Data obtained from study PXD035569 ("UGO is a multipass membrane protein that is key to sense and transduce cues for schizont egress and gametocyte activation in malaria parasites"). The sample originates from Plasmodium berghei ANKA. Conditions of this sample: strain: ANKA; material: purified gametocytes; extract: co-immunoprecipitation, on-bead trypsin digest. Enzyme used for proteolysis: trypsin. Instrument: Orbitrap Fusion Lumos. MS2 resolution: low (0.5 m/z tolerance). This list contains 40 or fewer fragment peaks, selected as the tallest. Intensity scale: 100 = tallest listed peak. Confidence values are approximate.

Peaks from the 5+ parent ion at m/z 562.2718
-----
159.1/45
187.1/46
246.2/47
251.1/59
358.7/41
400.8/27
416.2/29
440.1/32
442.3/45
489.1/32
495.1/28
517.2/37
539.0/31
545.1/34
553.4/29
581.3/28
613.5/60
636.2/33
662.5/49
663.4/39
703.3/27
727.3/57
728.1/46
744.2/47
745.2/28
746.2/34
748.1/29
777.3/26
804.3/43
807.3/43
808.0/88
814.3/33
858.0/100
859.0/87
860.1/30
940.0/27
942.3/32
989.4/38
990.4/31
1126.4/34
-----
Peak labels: y2 at 246.2, y4 at 442.3, y8 at 804.3, y10 at 1126.4, y11^2 at 613.5, y13^2 at 727.3, y14^2 at 807.3, y15^2 at 858.0, y19^3 at 748.1, y20^3 at 777.3, b2 at 187.1, a2 at 159.1, y7 or b6 at 703.3
Top candidate: ADYESHNLYTC[+57.0215]EVVH[+57.0215]KTSSSPVVK
Match confidence: 45%
Next best: ADYESHNLYTC[+57.0215]EVVHK[+57.0215]TSSSPVVK [40%]
Same sequence; the site is what is uncertain.
Measured neutral mass: 2806.323 Da